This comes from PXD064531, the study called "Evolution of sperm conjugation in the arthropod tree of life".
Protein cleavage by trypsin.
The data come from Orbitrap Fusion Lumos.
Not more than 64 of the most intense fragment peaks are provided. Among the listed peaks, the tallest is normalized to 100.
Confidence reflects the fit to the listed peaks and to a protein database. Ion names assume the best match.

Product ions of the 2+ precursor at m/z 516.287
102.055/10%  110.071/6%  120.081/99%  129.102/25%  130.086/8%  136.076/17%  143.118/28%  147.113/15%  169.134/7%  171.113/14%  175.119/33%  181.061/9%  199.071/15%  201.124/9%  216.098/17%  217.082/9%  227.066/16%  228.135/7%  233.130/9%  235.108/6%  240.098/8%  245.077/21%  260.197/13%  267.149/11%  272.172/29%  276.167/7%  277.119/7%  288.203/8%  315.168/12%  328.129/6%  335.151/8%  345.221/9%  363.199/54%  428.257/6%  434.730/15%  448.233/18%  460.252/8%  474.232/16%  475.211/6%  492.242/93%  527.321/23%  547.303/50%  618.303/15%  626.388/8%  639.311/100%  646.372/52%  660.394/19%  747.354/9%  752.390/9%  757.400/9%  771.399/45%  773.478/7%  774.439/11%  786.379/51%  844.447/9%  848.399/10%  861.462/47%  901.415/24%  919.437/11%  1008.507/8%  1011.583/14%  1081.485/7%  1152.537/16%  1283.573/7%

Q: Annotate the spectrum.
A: 646.372 (y5) | 547.303 (y4) | 861.462 (y7) | 175.119 (y1) | 143.118 (a2) | 448.233 (y3) | 171.113 (b2) | 315.168 (int(SQV)) | 757.400 (y6-NH3) | 335.151 (y2)

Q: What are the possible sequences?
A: {"GISQVVLC[Carbamidomethyl]R": "high"}
Probable co-eluting peptide: EDFFESTR, 2+, precursor 515.73. Ions: 245.077 (b2) | 276.167 (y2) | 363.199 (y3) | 492.242 (y4) | 639.311 (y5) | 786.379 (y6)